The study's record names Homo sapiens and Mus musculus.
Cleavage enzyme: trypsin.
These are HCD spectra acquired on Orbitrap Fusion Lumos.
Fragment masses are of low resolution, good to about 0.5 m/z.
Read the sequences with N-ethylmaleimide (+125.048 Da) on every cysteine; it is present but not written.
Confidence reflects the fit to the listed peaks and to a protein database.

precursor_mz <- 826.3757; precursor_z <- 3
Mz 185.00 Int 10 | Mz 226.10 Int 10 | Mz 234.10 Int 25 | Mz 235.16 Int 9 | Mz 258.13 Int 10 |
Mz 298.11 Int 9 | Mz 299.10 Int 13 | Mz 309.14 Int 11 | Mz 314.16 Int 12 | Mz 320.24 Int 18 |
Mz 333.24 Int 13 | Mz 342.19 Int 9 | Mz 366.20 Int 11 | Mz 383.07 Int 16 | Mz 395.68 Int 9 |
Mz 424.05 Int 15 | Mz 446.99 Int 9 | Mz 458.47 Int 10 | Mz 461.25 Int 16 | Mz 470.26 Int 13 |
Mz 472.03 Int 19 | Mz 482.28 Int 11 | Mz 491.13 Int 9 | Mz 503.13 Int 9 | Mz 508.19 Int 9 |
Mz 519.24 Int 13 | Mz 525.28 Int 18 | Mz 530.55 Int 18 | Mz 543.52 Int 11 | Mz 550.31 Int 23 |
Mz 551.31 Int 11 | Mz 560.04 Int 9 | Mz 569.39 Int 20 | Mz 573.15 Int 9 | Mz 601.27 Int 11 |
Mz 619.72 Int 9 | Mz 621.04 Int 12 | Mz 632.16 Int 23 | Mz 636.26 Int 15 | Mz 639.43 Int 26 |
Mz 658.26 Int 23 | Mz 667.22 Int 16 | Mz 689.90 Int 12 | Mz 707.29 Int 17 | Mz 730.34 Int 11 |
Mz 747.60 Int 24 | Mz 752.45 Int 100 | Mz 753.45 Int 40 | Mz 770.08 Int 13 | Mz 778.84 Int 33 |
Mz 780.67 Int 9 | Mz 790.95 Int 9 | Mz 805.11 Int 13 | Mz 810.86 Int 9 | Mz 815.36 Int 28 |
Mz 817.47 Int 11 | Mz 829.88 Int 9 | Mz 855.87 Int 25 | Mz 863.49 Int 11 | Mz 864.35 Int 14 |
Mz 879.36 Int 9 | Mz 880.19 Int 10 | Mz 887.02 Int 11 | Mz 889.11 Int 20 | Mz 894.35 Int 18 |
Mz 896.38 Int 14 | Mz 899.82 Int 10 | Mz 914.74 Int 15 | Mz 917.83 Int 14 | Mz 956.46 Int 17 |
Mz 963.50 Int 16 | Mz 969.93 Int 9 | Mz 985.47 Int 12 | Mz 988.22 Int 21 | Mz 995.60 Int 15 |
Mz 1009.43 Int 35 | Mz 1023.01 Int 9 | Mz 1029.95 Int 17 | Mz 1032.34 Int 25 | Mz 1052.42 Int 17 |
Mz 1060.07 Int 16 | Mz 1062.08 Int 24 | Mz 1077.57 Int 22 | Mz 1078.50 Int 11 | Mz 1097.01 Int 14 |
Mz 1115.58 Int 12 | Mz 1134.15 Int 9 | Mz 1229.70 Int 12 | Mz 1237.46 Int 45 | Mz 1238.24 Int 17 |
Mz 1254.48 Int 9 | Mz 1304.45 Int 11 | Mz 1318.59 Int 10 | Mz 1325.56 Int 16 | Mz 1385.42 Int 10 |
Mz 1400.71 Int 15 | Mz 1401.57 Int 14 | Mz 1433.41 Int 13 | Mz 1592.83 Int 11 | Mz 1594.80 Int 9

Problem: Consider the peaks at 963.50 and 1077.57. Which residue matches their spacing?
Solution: For a gap of 114.07, the match is asparagine (N), with residue mass 114.04.

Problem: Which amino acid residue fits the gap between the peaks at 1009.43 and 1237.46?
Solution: For a gap of 228.03, the match is cysteine (C) with N-ethylmaleimide, with residue mass 228.06.

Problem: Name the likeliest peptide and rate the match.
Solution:
1. KGPDGLALPNNYCDFCLGDSK, probability 99%

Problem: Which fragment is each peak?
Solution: 234.10 -> y2; 320.24 -> b7^2; 482.28 -> b10^2; 519.24 -> y5; 550.31 -> b6-18; 621.04 -> b12^2; 639.43 -> b7; 730.34 -> y6-17; 752.45 -> b8; 753.45 -> b8 iso1; 863.49 -> y13^2; 894.35 -> y7; 963.50 -> b10; 1009.43 -> y8; 1077.57 -> b11; 1078.50 -> b11 iso1; 1237.46 -> y9

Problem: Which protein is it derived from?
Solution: Zinc finger protein ubi-d4 (DPF2, Q92785, Homo sapiens), residues 261 to 281 (not unique: other genes encoding it, 1).

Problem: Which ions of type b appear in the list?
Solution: b7, b8, b10, b11 and b12.

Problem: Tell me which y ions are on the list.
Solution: y2, y5, y7, y8, y9 and y13.

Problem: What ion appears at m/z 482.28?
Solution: m/z 482.28: b10^2, the first 10 residues (KGPDGLALPN), charge 2+.